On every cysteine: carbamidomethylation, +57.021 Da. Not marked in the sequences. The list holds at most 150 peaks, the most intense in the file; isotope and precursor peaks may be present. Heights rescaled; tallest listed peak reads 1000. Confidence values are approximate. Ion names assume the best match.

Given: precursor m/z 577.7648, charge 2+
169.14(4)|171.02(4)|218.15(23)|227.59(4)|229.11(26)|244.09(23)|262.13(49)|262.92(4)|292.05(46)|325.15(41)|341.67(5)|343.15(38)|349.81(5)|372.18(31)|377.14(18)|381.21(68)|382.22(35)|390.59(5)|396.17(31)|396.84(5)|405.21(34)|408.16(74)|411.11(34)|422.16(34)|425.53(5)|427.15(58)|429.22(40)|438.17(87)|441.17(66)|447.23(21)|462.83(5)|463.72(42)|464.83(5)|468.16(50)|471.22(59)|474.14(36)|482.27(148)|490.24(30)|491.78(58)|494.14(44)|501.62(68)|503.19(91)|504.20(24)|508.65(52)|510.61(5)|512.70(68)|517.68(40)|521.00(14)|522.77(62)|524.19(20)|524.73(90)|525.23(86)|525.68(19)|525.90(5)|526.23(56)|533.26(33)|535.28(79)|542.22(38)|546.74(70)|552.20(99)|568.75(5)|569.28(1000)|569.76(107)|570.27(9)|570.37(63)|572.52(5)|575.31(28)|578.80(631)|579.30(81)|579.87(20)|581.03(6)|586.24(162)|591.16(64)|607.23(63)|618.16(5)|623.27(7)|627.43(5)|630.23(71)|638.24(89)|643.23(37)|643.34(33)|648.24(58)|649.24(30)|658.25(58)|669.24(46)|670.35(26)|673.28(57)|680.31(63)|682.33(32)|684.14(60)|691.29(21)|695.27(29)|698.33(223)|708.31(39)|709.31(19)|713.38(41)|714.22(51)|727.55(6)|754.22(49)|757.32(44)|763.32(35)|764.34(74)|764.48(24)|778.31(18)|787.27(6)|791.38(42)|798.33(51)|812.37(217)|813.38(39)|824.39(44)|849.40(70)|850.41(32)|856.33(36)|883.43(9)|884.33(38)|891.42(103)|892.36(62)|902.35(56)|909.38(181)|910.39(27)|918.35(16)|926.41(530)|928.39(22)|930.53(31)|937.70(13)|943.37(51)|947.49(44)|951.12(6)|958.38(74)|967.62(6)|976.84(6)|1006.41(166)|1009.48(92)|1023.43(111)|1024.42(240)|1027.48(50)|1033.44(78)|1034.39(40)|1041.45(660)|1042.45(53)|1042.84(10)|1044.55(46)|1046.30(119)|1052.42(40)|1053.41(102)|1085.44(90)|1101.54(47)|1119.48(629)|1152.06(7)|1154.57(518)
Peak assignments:
ion	m/z
y2 +AK	218.15
y3 +Y	381.21
y4 +T	482.27
y5 +S	569.28
y6 +E	698.33
y7 +N	812.37
y8 +N	926.41
y8^2	463.72
y9 +D	1041.45
b3 +LDN	343.15
b5 +NE	586.24
b6 +S	673.28
y6-H2O	680.31
y8-NH3	909.38
y9-H2O	1023.43
y9-NH3	1024.42
y9-NH3^2	512.70
b3-H2O	325.15
prec-H2O^2	568.75
y3 isotope	382.22
y7 isotope	813.38
y8-NH3 isotope	910.39
y9 isotope	1042.45
Candidate sequences:
- LDNNESTYAK: high, 99%
Calculated mass: 1153.5251 Da
Bond coverage: 8 of 9
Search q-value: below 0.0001
From protein: Uncharacterized protein (PDIGIT_LOCUS184, A0A9W4XFZ5)
Residues: 42-51

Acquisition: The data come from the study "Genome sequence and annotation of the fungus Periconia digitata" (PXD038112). The sample comes from Periconia digitata. Enzyme: trypsin. The instrument in this experiment was timsTOF Pro.